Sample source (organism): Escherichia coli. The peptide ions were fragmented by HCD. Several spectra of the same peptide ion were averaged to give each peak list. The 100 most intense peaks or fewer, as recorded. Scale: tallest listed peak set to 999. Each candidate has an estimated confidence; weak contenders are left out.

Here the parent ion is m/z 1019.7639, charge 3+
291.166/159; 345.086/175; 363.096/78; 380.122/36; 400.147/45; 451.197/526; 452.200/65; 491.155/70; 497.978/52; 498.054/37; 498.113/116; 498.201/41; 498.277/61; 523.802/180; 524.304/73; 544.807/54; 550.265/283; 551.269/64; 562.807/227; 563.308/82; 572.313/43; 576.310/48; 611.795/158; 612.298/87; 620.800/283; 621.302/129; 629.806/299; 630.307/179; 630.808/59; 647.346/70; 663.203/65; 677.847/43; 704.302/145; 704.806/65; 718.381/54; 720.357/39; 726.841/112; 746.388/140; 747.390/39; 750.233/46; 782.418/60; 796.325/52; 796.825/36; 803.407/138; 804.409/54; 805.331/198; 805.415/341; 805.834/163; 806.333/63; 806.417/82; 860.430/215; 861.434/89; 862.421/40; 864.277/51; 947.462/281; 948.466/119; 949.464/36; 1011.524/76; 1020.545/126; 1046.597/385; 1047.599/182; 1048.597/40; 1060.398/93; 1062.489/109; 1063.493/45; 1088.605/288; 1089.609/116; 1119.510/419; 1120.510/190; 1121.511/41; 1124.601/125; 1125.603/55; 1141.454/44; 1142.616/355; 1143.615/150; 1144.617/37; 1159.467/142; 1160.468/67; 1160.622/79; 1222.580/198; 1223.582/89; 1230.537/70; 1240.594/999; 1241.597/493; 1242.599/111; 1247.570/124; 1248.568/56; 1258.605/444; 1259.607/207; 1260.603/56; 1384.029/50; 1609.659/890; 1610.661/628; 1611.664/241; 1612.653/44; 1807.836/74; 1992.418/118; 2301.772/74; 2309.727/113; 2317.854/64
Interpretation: DSC(cam)QGDSGGPVVC(cam)N(deam)GQLQGIVSWGYGC(cam)AQ, 0.90
Monoisotopic mass: 3056.2699 Da; Explained intensity: 6%; Cleavages seen: 7 of 28; Order not shown by the fragments: D1-C3, G5-D6, P10-V11, C13-Q29
Ion assignments:
b3	363.096
b4	491.155
b6	663.203
b7	750.233
b9	864.277
b11	1060.398
b12	1159.467
b3-H2O	345.086
b12-H2O	1141.454
b12 iso1	1160.468